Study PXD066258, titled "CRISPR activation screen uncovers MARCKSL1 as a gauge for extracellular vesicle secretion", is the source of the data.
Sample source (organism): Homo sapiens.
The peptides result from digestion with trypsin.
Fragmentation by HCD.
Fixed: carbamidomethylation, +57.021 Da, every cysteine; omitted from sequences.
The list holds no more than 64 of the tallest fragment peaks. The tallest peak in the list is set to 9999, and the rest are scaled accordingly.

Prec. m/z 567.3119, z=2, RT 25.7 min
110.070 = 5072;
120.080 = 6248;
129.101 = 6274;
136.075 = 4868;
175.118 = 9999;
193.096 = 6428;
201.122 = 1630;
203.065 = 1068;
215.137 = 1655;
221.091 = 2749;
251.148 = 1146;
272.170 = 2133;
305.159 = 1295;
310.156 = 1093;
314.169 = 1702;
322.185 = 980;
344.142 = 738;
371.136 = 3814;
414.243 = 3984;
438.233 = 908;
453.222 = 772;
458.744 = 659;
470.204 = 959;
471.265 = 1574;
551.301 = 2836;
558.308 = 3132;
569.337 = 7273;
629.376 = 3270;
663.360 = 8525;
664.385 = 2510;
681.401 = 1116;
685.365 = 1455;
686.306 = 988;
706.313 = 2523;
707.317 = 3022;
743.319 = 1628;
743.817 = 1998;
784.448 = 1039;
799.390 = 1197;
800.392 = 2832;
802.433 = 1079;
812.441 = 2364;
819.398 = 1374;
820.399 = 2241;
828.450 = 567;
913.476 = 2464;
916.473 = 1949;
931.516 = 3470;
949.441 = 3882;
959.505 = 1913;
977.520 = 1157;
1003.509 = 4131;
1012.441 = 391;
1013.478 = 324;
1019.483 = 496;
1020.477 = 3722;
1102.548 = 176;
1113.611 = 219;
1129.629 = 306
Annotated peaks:
mz,ion
175.118,y1
322.185,y2
453.222,y3
663.360,y5
201.122,b2
471.265,b4
681.401,b6
812.441,b7
959.505,b8
305.159,y2-NH3
802.433,y6-NH3
916.473,y7-NH3
458.744,y7-NH3 2+
1003.509,y8-NH3
784.448,a7
931.516,a8
558.308,precursor-H2O 2+
120.080,imm(F)
ID: LSNRPIMFR, probability 99%
Calculated mass: 1132.6175 Da
Intensity explained: 36%
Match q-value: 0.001
Neutral mass: 1132.609 Da
Specificity: one end was not made by the enzyme
Residues the ladder does not order: L1-S2, N3-R4, P5-I6